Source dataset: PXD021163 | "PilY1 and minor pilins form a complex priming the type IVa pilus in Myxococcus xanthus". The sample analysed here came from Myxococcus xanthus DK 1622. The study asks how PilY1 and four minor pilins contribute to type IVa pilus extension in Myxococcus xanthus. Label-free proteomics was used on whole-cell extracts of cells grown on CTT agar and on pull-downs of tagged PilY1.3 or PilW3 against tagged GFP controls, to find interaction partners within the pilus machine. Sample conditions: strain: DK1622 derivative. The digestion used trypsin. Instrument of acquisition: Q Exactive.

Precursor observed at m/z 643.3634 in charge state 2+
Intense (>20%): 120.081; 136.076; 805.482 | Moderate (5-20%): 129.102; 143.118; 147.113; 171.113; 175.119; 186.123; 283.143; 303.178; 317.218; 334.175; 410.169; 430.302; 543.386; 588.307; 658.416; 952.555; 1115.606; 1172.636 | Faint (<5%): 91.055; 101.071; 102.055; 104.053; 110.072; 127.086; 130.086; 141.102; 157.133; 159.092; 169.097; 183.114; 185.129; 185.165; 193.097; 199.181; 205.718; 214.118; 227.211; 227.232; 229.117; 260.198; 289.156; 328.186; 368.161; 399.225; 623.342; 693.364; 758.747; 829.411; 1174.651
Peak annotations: y1 +K (147.113); y2 +L (260.198); y3 +G (317.218); y4 +L (430.302); y5 +L (543.386); y6 +D (658.416); y7 +F (805.482); y8 +F (952.555); y9 +Y (1115.606); y10 +G (1172.636); b2 +IG (171.113); b3 +Y (334.175); y1-H2O (129.102); y1-NH3 (130.086); a2 (143.118); internal-DL (229.117); internal-GYF (368.161); internal-DLLG (399.225); internal-FFD (410.169); imm. F (120.081); imm. Y (136.076)
Assignment: IGYFFDLLGLK
Probability: 99%
Modifications: none
Elemental formula: C65H96N12O15
Mass error: +0.3 ppm
Matched intensity: 76%
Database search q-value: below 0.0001
Source protein: Long-chain-fatty-acid--CoA ligase (MXAN_2959, Q1D855)
Species: Myxococcus xanthus
Observed mass: 1284.712 Da
Order taken from the database: none